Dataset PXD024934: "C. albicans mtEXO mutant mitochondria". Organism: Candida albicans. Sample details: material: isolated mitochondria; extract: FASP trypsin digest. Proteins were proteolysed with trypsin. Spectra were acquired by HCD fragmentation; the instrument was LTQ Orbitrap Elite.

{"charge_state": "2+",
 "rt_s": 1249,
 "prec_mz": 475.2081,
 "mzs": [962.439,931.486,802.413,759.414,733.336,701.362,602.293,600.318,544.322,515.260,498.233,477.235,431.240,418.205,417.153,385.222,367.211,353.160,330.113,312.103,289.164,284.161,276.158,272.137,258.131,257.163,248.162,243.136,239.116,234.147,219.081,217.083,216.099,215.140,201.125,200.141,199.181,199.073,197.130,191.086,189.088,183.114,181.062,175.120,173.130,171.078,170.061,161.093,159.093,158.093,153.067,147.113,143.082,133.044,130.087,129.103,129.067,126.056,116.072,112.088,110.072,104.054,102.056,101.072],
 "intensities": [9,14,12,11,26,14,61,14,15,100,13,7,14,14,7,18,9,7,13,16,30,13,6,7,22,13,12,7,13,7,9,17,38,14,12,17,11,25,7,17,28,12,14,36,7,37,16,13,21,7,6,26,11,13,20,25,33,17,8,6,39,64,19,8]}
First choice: ESMSPENR
Assignment confidence: firm
PTMs: none
Precursor mass error: +4.8 ppm
Matched intensity: 44%
Cleavages seen: 6 of 7
Protein's organism: Candida albicans
Measured neutral mass: 948.402 Da
Ion assignments: 175.120: y1, 289.164: y2, 418.205: y3, 515.260: y4, 258.131: y4++, 602.293: y5, 733.336: y6, 217.083: b2, 158.093: y1-NH3, 272.137: y2-NH3, 498.233: y4-NH3, 199.073: b2-H2O, 330.113: b3-H2O, 102.056: a1, 189.088: a2, 191.086: SM-CO internal, 219.081: SM internal, 104.054: immonium M, 112.088: immonium R-NH3
Probable co-eluting peptide: TNIEC[Carbamidomethyl]TTSQHTK (3+), giving 147.113: y1, 216.099: b2, 248.162: y2, 385.222: y3, 600.318: y5, 701.362: y6, 802.413: y7, 962.439: y8